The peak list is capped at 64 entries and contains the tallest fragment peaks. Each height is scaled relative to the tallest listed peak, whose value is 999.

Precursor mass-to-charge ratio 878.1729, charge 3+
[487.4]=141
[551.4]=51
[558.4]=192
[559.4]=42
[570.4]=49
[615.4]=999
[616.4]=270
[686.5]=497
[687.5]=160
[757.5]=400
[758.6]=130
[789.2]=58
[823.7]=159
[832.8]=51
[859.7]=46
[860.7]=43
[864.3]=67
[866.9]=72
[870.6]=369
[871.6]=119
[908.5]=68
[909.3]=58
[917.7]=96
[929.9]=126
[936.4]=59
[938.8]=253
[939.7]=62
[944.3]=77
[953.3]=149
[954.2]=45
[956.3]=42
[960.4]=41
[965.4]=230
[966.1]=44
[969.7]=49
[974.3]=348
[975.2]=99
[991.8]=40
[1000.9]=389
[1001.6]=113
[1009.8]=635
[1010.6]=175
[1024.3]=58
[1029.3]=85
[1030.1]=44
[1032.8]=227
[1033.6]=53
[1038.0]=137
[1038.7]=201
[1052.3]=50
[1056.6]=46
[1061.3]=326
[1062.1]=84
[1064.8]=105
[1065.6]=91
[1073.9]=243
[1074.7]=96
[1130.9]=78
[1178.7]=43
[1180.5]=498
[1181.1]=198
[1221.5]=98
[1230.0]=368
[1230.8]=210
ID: ILATLGPATDKPGVLESVLAAGANVVR
Assignment confidence: very high
Elemental formula: C117H202N32O36
Calculated mass: 2631.4960 Da
Error: +0.3 ppm
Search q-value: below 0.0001
Neutral mass: 2631.497 Da
Peak labels: 615.4 -> y6 | 1009.8 -> b21 2+ | 1180.5 -> b25 2+ | 686.5 -> y7 | 757.5 -> y8 | 1000.9 -> b21-H2O 2+ | 870.6 -> y9 | 1230.0 -> b26 2+ | 974.3 -> b20 2+ | 1061.3 -> y22 2+ | 616.4 -> y6 isotope | 938.8 -> b19 2+ | 1073.9 -> b23 2+ | 965.4 -> b20-H2O 2+ | 1032.8 -> y21 2+ | 558.4 -> y5 | 687.5 -> y7 isotope | 823.7 -> b17-H2O 2+ | 487.4 -> y4 | 758.6 -> y8 isotope | 929.9 -> b19-H2O 2+ | 871.6 -> y9 isotope | 1064.8 -> b23-H2O 2+ | 1029.3 -> b22-H2O 2+ | 1130.9 -> b24 2+ | 789.2 -> b16 2+ | 551.4 -> b6-H2O | 832.8 -> b17 2+ | 969.7 -> y10 | 1056.6 -> y11 | 1178.7 -> b12 | 559.4 -> y5 isotope

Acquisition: The study covers Bathymodiolus thermophilus and Bathymodiolus azoricus. The sample: material: gill tissue. Digestion enzyme: trypsin. Fragment masses are of low resolution, good to about 0.5 m/z.